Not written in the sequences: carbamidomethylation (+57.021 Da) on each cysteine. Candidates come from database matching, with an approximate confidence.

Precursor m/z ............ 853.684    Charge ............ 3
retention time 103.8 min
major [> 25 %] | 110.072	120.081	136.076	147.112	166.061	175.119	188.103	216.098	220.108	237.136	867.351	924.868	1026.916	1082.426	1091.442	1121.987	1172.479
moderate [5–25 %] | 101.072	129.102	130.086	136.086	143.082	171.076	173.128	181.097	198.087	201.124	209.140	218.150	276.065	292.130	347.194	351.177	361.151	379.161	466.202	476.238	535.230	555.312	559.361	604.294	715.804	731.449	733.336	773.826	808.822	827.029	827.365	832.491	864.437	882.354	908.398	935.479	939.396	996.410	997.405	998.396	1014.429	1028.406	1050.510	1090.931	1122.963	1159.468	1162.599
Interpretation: NTYQGFN[+0.9840]GMDRDYGPGSYGGMDR, 99%
PTMs: deamidation on N7 | Formula: C107H151N31O39S2 | Calculated monoisotopic mass: 2558.0227 Da | Explained intensity: 55% | From protein: DBIRD complex subunit ZNF326 (ZNF326, Q5BKZ1) | Observed mass: 2558.030 Da | Residues whose order the peaks leave open: N1-T2, G8-D10, R11-D12, P15-Y18, G19-D22
Identified fragments: immonium Y at 136.076, y19²⁺ at 1026.916, b2 at 216.098, y16²⁺ at 867.351, a2 at 188.103, y1 at 175.119, y17²⁺ at 924.868, y20-NH3²⁺ at 1082.426, y20²⁺ M+1 at 1091.442, y21²⁺ at 1172.479, immonium F at 120.081, b2-H2O at 198.087, b3-H2O at 361.151, y13²⁺ at 715.804, y20²⁺ at 1090.931, YQ internal at 292.130, y18²⁺ at 998.396, b3 at 379.161, y10 M+1 at 997.405, y10 at 996.410, y9 at 939.396, y11 at 1159.468, y5 at 535.230, immonium Q at 101.072

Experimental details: Organism of origin: Homo sapiens. Clinical breast cancer samples from patients without and with lymph node involvement were profiled by quantitative proteomics to compare primary tumors, lymph node metastases and healthy breast tissue. Each sample was spiked with a super-SILAC mix of breast cancer cell lines as an internal standard. A separate validation cohort and single-shot runs were also measured, along with runs of cell lines. Experimental condition: strain: MCF7; material: cell line. Peptides were generated by digestion with trypsin. Note that fragmentation was by HCD.